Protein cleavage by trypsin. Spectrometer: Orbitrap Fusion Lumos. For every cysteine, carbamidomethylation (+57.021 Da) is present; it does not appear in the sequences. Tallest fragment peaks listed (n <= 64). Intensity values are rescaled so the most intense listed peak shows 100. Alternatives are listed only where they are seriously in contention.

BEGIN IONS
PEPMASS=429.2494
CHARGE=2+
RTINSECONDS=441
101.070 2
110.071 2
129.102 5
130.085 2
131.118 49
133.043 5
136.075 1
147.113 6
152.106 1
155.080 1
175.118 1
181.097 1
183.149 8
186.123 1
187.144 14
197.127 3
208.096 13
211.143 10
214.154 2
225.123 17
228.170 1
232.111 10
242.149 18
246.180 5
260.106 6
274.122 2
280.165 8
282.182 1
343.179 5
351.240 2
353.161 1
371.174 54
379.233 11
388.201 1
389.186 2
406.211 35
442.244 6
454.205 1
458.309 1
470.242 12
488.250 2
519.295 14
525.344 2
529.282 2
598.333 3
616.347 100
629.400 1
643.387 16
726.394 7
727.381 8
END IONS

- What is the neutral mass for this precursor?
  Computed: 856.484 Da. Method: (m/z − 1.00728) × 2.

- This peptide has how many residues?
  Residue count: 7.

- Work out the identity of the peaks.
  101.070  Imm-Q
129.102  y1-H2O
130.085  y1-NH3
133.043  Imm-C(cam)
147.113  y1
183.149  int. PL-CO
211.143  int. PL
214.154  a2
225.123  b2-NH3
228.170  y2-H2O
232.111  int. CV-CO
242.149  b2
246.180  y2
260.106  int. CV
274.122  int. LC
371.174  int. PLC
388.201  y3-H2O
389.186  y3-NH3
406.211  y3
470.242  int. PLCV
519.295  y4
616.347  y5
727.381  y6-NH3

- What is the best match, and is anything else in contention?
  LQPLCVK
Confidence in the match: confident, 99%

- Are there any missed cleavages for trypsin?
  Count: 0.